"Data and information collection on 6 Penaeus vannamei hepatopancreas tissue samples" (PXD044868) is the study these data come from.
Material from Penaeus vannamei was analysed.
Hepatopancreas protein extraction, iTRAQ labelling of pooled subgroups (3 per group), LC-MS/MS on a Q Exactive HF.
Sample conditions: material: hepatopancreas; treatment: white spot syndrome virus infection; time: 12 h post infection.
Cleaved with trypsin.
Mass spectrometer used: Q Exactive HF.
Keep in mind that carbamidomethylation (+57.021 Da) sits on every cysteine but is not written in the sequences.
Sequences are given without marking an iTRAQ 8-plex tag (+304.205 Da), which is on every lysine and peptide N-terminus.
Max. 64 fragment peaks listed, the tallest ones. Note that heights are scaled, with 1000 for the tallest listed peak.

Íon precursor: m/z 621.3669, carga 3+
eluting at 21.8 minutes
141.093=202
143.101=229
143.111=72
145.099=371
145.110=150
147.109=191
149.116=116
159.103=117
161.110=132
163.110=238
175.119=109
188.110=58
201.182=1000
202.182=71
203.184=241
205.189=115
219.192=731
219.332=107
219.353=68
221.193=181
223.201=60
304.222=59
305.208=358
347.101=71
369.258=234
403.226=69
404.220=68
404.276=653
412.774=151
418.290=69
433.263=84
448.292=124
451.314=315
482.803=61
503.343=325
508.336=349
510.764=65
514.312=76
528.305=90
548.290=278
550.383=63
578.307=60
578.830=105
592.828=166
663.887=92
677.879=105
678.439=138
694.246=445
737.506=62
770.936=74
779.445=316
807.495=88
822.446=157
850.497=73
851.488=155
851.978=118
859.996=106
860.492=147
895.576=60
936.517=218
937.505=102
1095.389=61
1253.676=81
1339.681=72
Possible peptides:
1. KSACEGIGK | 0.99
Mods: only the fixed ones
Molecular formula: C59[13C]21H140N21[15N]3O23S
Intensity explained: 16%
Bonds covered: 7 of 8
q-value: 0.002
Measured neutral mass: 1861.079 Da
Cleavage: one end was not made by the enzyme
Assignments:
ion	m/z
b1++	369.258
b2++	412.774
b3++	448.292
y1	451.314
y2	508.336
b4++	528.305
b5++	592.828
b7++	677.879
y4	678.439
b1	737.506
b3	895.576